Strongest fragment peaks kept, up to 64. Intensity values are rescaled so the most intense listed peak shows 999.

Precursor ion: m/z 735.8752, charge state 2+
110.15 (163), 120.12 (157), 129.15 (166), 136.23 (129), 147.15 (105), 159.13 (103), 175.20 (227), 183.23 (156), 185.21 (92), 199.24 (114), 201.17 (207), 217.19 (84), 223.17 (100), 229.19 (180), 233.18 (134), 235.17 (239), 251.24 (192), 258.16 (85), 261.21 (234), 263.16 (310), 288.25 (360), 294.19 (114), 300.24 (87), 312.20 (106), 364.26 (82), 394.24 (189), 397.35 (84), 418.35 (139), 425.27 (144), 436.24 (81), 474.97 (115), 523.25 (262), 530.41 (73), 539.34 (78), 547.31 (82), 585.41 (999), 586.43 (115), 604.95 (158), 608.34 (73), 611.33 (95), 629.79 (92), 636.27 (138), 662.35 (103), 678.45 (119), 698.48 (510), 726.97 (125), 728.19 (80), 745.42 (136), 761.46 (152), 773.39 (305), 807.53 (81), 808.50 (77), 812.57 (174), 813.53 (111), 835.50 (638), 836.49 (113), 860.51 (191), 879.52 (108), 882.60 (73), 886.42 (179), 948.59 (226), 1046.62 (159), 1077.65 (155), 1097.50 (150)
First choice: DFMELHLPAELR - near certain, 99%
PTMs: none; Formula: C66H103N17O19S; Theoretical neutral mass: 1469.7337 Da; Precursor mass error: +1.5 ppm; Intensity explained: 58%; Bond coverage: 9 of 11; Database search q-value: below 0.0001; Residues the ladder does not order: P8-E10
Matched peaks: immonium H = 110.15, immonium F = 120.12, y1 = 175.20, a2 = 235.17, b2 = 263.16, y2 = 288.25, b3 = 394.24, y7++ = 418.35, y8++ = 474.97, b4 = 523.25, y9-H2O++ = 530.41, y9++ = 539.34, y5 = 585.41, y5 isotope = 586.43, y10++ = 604.95, a5 = 608.34, b5 = 636.27, y11++ = 678.45, y6 = 698.48, p-H2O++ = 726.97, a6 = 745.42, b6 = 773.39, y7 = 835.50, y7 isotope = 836.49, b7 = 886.42, y8 = 948.59, y9 = 1077.65

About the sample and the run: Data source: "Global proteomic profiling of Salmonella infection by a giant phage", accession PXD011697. The analysed material came from Salmonella phage SPN3US. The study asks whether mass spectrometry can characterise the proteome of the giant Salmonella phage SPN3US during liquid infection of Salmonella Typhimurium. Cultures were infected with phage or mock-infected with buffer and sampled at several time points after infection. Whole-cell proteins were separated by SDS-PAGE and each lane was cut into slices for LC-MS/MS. Recorded for this sample: material: cells; medium: M9CA medium with glucose. Proteins were cut into peptides with trypsin. The instrument was Orbitrap Fusion Lumos. Fragment masses are of low resolution, good to about 0.5 m/z.